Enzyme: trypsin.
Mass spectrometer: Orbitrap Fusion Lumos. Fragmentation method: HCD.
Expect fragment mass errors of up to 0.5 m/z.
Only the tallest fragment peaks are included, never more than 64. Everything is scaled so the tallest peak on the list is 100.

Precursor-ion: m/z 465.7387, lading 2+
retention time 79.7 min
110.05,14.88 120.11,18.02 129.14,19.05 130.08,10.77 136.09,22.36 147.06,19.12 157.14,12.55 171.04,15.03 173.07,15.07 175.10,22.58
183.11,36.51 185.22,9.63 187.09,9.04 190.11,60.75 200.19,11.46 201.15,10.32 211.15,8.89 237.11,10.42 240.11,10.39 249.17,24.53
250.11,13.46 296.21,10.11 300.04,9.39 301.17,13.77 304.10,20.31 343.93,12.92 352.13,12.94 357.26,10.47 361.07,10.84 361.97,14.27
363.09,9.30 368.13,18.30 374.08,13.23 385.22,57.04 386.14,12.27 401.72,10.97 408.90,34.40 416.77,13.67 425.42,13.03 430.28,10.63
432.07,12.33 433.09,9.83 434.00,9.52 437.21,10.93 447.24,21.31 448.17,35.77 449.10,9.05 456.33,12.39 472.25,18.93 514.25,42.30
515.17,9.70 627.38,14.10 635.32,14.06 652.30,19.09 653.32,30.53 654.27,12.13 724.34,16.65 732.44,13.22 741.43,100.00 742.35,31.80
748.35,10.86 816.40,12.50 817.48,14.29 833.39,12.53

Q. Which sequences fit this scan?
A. (ac)-M(ox)NLEPLR
Match probability: 0.99

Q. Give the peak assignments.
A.
* 175.10 = y(1)
* 385.22 = y(3)
* 514.25 = y(4)
* 627.38 = y(5)
* 741.43 = y(6)
* 190.11 = b(1)
* 304.10 = b(2)
* 157.14 = y(1)-18
* 724.34 = y(6)-17
* 386.14 = y(3) iso1
* 515.17 = y(4) iso1
* 742.35 = y(6) iso1

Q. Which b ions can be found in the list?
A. b1 and b2.

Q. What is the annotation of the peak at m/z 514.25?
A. For m/z 514.25, the assignment is y(4): the last 4 residues (EPLR), charge 1+.

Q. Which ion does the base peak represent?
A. The ion at m/z 741.43 is y(6), corresponding to the last 6 residues (NLEPLR), charge 1+.

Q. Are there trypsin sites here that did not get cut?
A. Count: 0.